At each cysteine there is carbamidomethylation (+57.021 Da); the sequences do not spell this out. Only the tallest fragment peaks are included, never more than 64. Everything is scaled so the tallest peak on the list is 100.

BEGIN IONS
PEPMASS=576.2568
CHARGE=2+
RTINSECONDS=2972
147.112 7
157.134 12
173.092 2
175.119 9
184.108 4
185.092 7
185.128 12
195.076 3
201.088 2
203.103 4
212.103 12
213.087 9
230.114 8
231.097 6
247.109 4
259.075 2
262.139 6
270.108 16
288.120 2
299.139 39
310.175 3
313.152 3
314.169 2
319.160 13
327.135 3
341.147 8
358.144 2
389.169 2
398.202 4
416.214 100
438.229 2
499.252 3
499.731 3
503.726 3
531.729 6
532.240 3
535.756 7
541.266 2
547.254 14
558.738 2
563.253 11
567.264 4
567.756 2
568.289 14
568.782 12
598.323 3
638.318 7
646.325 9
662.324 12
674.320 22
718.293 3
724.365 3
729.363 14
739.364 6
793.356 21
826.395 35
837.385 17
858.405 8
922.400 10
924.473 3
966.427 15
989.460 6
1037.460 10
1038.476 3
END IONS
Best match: AGTEM(ox)VMPGDK
Chance of being right: 80%
Not ruled out: AGTEMVM(ox)PGDK (20%)
From protein: Elongation factor Tu (tuf, Q6MJ00)
Protein positions: 348-358
Species: Bdellovibrio bacteriovorus
Peak assignments, taking the likeliest candidate: 147.112: y1, 262.139: y2, 319.160: y3, 416.214: y4, 547.254: y5, 646.325: y6, 793.356: y7, 922.400: y8, 230.114: b3, 398.202: y4-H2O, 729.363: y7-CH4SO, 858.405: y8-CH4SO, 531.729: y10-H2O(2+), 212.103: b3-H2O, 341.147: b4-H2O, 718.293: b7-H2O, 270.108: int(PGD), 288.120: int(GTE)

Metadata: Sample details: organism: Bdellovibrio bacteriovorus; material: cells; extract: whole cell extract; method: Q Exactive, HCD, 120 min gradient. Proteolysis: trypsin. Fragmentation = HCD.